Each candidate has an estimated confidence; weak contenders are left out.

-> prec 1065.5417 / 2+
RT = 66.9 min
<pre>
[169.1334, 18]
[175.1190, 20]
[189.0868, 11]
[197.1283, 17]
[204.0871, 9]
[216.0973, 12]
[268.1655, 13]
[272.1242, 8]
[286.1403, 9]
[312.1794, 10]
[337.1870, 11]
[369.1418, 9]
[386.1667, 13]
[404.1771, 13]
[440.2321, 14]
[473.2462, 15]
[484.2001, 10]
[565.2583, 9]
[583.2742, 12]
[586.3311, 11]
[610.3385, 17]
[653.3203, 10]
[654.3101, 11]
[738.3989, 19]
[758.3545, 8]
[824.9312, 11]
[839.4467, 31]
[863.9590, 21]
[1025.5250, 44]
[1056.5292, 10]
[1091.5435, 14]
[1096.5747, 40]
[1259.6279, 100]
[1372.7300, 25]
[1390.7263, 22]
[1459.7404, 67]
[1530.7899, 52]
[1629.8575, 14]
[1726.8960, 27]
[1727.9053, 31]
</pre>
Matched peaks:
m/z 169.1334: PV-CO internal
m/z 175.1190: y1
m/z 189.0868: b2
m/z 197.1283: PV internal
m/z 216.0973: TN internal
m/z 268.1655: PVA internal
m/z 272.1242: b3-H2O
m/z 312.1794: y2
m/z 386.1667: b4-H2O
m/z 404.1771: b4
m/z 440.2321: y3
m/z 484.2001: b5-NH3
m/z 583.2742: b6-NH3
m/z 610.3385: y5
m/z 653.3203: b7-H2O
m/z 654.3101: b7-NH3
m/z 738.3989: y6
m/z 758.3545: b8
m/z 839.4467: y7
m/z 863.9590: y15^2
m/z 1025.5250: y8
m/z 1056.5292: p-H2O^2
m/z 1096.5747: y9
m/z 1259.6279: y10
m/z 1372.7300: y11
m/z 1459.7404: y12
m/z 1530.7899: y13
m/z 1629.8575: y14
m/z 1726.8960: y15
m/z 1727.9053: y15 13C
Candidate sequences:
1. TSTNPVASIYAWTQGLQHR, very strong
PTMs: none | Monoisotopic mass: 2129.0654 Da | Source protein: Isocitrate dehydrogenase [NADP], mitochondrial-like (LOC103517980, A0A1S3DGG4) | Location: 30-48 | Taxon: Diaphorina citri | Precursor neutral mass: 2129.069 Da

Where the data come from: Source organism: Diaphorina citri. Cleavage enzyme: trypsin. Data acquired on Q Exactive.